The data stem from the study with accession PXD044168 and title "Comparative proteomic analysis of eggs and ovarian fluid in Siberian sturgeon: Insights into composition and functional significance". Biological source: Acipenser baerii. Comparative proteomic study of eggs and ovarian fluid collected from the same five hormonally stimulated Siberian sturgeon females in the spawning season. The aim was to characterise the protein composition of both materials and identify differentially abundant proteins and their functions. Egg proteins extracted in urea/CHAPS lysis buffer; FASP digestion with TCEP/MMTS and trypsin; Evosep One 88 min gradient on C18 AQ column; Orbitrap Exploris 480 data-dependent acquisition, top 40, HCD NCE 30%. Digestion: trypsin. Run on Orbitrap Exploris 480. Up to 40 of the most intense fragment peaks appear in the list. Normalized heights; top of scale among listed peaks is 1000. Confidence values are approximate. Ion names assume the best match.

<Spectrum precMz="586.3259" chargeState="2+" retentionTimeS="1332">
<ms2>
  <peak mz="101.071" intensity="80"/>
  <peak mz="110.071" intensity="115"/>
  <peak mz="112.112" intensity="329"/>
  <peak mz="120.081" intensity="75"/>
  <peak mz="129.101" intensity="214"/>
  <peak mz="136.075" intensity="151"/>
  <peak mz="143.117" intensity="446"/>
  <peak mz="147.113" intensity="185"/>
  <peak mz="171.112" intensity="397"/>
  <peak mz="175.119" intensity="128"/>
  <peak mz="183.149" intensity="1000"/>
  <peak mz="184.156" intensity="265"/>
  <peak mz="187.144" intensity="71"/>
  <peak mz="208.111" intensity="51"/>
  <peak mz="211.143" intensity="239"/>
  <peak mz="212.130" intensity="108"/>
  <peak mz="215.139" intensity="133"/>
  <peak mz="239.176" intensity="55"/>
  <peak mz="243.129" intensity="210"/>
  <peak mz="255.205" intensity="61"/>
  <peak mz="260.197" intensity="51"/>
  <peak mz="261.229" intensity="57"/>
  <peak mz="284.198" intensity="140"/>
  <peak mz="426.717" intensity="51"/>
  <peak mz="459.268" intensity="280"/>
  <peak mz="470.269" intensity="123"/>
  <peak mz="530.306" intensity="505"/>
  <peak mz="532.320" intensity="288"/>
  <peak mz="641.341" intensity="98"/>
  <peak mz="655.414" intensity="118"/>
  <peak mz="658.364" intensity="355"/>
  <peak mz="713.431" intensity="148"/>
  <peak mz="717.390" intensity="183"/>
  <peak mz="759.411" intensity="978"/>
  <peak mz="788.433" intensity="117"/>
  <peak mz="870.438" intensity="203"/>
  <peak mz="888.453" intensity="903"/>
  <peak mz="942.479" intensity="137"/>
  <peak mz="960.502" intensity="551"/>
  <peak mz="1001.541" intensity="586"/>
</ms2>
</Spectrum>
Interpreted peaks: imm. Q = 101.071 | a(2) = 143.117 | b(2) = 171.112 | y(1) = 175.119 | b(3) = 284.198 | y(4) = 459.268 | y(5) = 530.306 | y(6)-NH3 = 641.341 | y(6) = 658.364 | y(7) = 759.411 | y(8)-H2O = 870.438 | y(8) = 888.453 | y(9) = 1001.541
Proposed peptide: AVIETQAGNLR
Probability: 0.99
Mods: none
Elemental formula: C49H86N16O17
Monoisotopic mass: 1170.6357 Da
Matched intensity: 50%
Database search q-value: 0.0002
Order taken from the database: A1-V2, G8-L10